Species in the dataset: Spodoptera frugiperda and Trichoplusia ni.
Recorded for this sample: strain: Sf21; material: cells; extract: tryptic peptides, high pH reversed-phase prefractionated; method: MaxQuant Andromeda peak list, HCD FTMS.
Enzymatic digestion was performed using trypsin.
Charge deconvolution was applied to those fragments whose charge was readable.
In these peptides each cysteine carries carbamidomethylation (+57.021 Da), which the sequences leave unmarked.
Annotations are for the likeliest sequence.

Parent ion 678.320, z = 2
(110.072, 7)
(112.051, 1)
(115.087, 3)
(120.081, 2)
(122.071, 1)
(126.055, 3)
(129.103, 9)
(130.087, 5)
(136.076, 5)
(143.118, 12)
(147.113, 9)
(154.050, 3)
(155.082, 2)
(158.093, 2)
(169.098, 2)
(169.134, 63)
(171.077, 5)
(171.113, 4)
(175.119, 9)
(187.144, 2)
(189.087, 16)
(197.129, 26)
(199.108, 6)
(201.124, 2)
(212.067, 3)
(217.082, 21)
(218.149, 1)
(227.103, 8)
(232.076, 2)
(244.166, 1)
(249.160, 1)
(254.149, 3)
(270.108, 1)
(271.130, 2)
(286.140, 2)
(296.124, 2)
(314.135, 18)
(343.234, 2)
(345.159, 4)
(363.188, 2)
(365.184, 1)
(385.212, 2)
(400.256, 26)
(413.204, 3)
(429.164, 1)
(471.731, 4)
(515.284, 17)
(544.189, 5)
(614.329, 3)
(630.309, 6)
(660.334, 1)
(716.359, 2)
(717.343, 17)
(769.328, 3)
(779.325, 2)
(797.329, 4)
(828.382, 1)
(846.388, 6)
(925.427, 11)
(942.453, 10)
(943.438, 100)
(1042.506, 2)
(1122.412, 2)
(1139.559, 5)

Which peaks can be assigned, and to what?
147.113: y1 +K
343.234: y3 +PV
400.256: y4 +G
515.284: y5 +D
630.309: y6 +N[Deamidated]
717.343: y7 +S
846.388: y8 +E
943.438: y9 +P
1042.506: y10 +V
1139.559: y11 +P
217.082: b2 +SE
314.135: b3 +P
413.204: b4 +V
129.103: y1-H2O
130.087: y1-NH3
828.382: y8-H2O
925.427: y9-H2O
296.124: b3-H2O
189.087: a2
286.140: a3
385.212: a4
155.082: int GP
169.134: int PV-CO
197.129: int PV
199.108: int EP-CO
227.103: int EP
254.149: int GPV
270.108: int DGP
429.164: int PESN[Deamidated]
544.189: int PESN[Deamidated]D

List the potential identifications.
SEPVPESN[Deamidated]DGPVK
Match probability: 99%

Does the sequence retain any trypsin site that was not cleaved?
No, none.

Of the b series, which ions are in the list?
b2, b3 and b4.

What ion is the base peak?
m/z 943.438 = y9; the last 9 residues (PESNDGPVK), charge 1+.